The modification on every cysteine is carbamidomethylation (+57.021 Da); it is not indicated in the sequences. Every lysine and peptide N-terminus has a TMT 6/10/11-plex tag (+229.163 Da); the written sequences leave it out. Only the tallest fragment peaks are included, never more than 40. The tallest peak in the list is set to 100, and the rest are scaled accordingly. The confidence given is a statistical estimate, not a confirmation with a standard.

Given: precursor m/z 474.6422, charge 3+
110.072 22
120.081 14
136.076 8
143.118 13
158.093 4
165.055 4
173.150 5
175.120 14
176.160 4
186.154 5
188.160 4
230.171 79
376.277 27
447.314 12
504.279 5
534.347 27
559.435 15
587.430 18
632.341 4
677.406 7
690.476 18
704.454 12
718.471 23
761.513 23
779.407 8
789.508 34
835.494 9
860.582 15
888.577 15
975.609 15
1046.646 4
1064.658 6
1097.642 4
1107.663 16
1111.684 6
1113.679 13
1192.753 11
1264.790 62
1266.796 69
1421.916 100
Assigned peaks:
m/z 376.28: y(1)
m/z 447.31: y(2)
m/z 534.35: y(3)
m/z 704.45: y(5)
m/z 835.49: y(6)
m/z 587.43: b(1)
m/z 718.47: b(2)
m/z 789.51: b(3)
m/z 888.58: b(4)
m/z 975.61: b(5)
m/z 1046.65: b(6)
m/z 559.44: a(1)
m/z 690.48: a(2)
m/z 761.51: a(3)
m/z 860.58: a(4)
m/z 1421.92: parent
m/z 230.17: whole tag
ID: KMAVSAK
ID confidence: firm, 99%
Also possible: nothing close
PTMs: only the fixed ones | Molecular formula: C55[13C]12H119N12[15N]3O15S | Theoretical neutral mass: 1420.9044 Da | Precursor mass error: +0.2 ppm | From protein: Cytosol aminopeptidase (LAP3, P28838) | Residues the ladder does not order: none

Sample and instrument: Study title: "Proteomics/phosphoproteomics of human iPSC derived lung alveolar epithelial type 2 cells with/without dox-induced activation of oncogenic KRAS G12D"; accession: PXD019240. The material is from Homo sapiens. Human iPSC-derived alveolar epithelial type 2 cells (iAEC2s) engineered with a doxycycline-inducible oncogenic KRAS G12D cassette were used to model the earliest events of lung adenocarcinoma initiation. Dox-exposed and vehicle-exposed cells were compared by TMT-labelled deep proteomics and phosphoproteomics; all eight samples were pooled in one TMT set, so every run holds both conditions. Sample details: strain: iPSC line with NKX2-1 GFP and SFTPC tdTomato reporters; material: iPSC-derived alveolar epithelial type 2 cells; genotype: doxycycline-inducible KRAS G12D in AAVS1; extract: whole proteome; tmt mix: doxycycline vs vehicle. Proteins were digested with trypsin. MS instrument: Q Exactive HF-X. Charge deconvolution was applied to those fragments whose charge was readable.